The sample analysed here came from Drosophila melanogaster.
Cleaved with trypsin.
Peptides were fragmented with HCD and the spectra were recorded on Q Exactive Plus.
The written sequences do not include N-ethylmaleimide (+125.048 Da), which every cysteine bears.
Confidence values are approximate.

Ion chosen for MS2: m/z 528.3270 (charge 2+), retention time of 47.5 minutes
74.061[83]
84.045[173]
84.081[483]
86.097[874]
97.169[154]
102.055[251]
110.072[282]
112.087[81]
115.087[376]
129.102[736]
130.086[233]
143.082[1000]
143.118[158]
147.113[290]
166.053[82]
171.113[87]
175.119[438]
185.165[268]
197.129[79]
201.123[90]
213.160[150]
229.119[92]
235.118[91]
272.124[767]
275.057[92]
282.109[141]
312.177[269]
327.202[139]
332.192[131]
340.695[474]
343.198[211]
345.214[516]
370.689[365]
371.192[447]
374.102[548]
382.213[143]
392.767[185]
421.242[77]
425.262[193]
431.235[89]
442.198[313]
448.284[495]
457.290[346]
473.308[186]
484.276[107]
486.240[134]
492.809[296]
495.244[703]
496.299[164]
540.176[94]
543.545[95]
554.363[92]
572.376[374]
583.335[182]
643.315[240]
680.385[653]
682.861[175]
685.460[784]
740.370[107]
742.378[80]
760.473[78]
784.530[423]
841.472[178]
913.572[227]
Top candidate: AAEVLVKPTK (secure, 99%)
PTMs: none; Monoisotopic mass: 1054.6386 Da; Share of listed intensity explained: 60%; Source protein: LD18032p (CG17465, Q9VIK7); Position in protein: 584-593; Neutral mass: 1054.639 Da; Order taken from the database: P8-T9
Annotation: [(74.061, "imm T"), (84.045, "imm E-H2O"), (84.081, "imm K-NH3"), (86.097, "imm L/I"), (102.055, "imm E"), (115.087, "a2"), (129.102, "y1-H2O"), (130.086, "y1-NH3"), (143.082, "b2"), (147.113, "y1"), (185.165, "internal-VL-CO"), (201.123, "internal-EV-CO"), (213.160, "internal-VL"), (229.119, "internal-EV"), (272.124, "b3"), (327.202, "y3-H2O"), (343.198, "a4"), (345.214, "y3"), (371.192, "b4"), (392.767, "y7++"), (448.284, "y8-H2O++"), (457.290, "y8++"), (473.308, "y4"), (484.276, "b5"), (492.809, "y9++"), (554.363, "y5-H2O"), (572.376, "y5"), (685.460, "y6"), (784.530, "y7"), (913.572, "y8")]